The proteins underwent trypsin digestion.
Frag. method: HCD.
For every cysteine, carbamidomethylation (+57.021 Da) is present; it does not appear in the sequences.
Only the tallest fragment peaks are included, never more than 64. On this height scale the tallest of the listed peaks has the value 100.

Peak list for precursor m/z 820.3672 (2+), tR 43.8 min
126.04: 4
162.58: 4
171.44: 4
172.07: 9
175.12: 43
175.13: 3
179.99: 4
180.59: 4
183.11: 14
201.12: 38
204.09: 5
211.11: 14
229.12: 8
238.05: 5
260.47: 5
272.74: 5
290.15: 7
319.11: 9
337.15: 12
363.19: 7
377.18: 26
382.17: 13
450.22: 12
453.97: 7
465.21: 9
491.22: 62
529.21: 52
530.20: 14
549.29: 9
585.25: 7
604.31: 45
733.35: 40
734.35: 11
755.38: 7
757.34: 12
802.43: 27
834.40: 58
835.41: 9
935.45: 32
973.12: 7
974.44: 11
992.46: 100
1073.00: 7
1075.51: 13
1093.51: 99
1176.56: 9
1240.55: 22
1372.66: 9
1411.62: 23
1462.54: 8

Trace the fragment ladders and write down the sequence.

The precursor is at m/z 820.3672, its charge is 2+, and its neutral mass is 1638.720 Da.

Stepping through the y ions from the C-terminus, beginning from water plus a proton (19.018):
y1 175.12: +156.10 = R
y2 290.15: +115.03 = D
y3 377.18: +87.03 = S
y4 491.22: +114.04 = N
y5 604.31: +113.09 = L/I
y6 733.35: +129.04 = E
y7 834.40: +101.05 = T
y8 935.45: +101.05 = T
y9 992.46: +57.01 = G
y10 1093.51: +101.05 = T
y11 1240.55: +147.04 = M(+15.99)
y13 1411.62: +171.07 = possibly G + N (order not shown)
Final y -> MH+: 228.11 = possibly D + L/I, or E + V, or M + P (order not shown)

From these steps alone: <gap 228.11><gap 171.07>M(ox)TGTTELNSDR. Any L could be I.

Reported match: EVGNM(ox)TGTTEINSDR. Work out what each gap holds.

228.11 Da is EV, whose residues add up to 228.111.
171.07 Da is GN, whose residues add up to 171.064.
Peptide mass: 1638.716 Da (calculated).

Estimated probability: 99%
Labelled peaks:
172.07,int GN
175.12,y1
201.12,a2
211.11,b2-H2O
229.12,b2
290.15,y2
319.11,int GNM(ox)
377.18,y3
382.17,b4-H2O
491.22,y4
529.21,b5-H2O
604.31,y5
733.35,y6
834.40,y7
935.45,y8
992.46,y9
1075.51,y10-H2O
1093.51,y10
1176.56,y11-CH4SO
1240.55,y11
1411.62,y13